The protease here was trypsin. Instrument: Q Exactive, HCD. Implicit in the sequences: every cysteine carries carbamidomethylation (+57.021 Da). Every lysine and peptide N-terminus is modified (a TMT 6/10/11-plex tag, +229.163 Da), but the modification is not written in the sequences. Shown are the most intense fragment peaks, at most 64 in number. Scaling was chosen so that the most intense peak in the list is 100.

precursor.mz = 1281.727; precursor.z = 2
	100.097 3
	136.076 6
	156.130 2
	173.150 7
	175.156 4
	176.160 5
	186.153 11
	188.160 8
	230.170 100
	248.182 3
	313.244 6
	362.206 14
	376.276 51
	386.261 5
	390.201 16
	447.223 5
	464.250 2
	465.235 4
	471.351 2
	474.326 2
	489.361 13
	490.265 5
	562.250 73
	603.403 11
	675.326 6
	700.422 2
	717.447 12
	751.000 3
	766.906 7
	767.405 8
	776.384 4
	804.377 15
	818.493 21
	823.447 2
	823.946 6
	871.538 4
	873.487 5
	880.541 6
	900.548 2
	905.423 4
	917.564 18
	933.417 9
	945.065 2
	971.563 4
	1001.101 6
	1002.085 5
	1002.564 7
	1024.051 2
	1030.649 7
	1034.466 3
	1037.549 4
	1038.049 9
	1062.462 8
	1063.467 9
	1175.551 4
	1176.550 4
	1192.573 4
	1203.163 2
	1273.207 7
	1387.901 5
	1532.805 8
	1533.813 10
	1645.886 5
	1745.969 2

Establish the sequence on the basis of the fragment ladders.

The precursor m/z of 1281.727 at charge 2+ translates to a neutral mass of 2561.439 Da.

y ions, from the C-terminus, starting at water plus a proton (19.018):
y1 376.276: +357.258 = K(+229.16)
y2 489.361: +113.085 = L/I
y3 603.403: +114.042 = N
y4 717.447: +114.044 = N
y5 818.493: +101.046 = T
y6 917.564: +99.071 = V
y7 1030.649: +113.085 = L/I
y8 1387.901: +357.252 = K(+229.16)
The whole peptide (MH+) lies 1174.55 above the last y ion, matching a stretch of undetermined residues

Beginning at a proton (1.007), read the b ions from the N-terminus:
b1 390.201: +389.194 = C(+57.02) with the terminal +229.16
b2 447.223: +57.022 = G
b3 562.250: +115.027 = D
b5 804.377: +242.127 = a gap, perhaps E + L/I
b6 933.417: +129.040 = E
b7 1062.462: +129.045 = E
b8 1175.551: +113.089 = L/I
b9 1532.805: +357.254 = K(+229.16)
b10 1645.886: +113.081 = L/I

So far the sequence reads CGD(242.127 Da)EELKLVTNNLK, with masses in place of the unread parts. L = Leu or Ile.

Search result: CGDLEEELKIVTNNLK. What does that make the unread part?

The gap of 242.127 is LE, calculated 242.127.
Its calculated mass is 2561.434 Da, and the precursor gives 2561.439.

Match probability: 99%
Assigned peaks: 376.276 (y1); 489.361 (y2); 603.403 (y3); 717.447 (y4); 818.493 (y5); 917.564 (y6); 1030.649 (y7); 1387.901 (y8); 751.000 (y9++); 1001.101 (y13++); 390.201 (b1); 447.223 (b2); 562.250 (b3); 804.377 (b5); 933.417 (b6); 1062.462 (b7); 1175.551 (b8); 1532.805 (b9); 766.906 (b9++); 1645.886 (b10); 823.447 (b10++); 1037.549 (b14++); 471.351 (y2-H2O); 700.422 (y4-NH3); 362.206 (a1); 776.384 (a5); 905.423 (a6); 1034.466 (a7); 1273.207 (p-NH3++); 230.170 (intact tag); 767.405 (b9++ M+1); 1038.049 (b14++ M+1); 1063.467 (b7 M+1); 1176.550 (b8 M+1); 1533.813 (b9 M+1)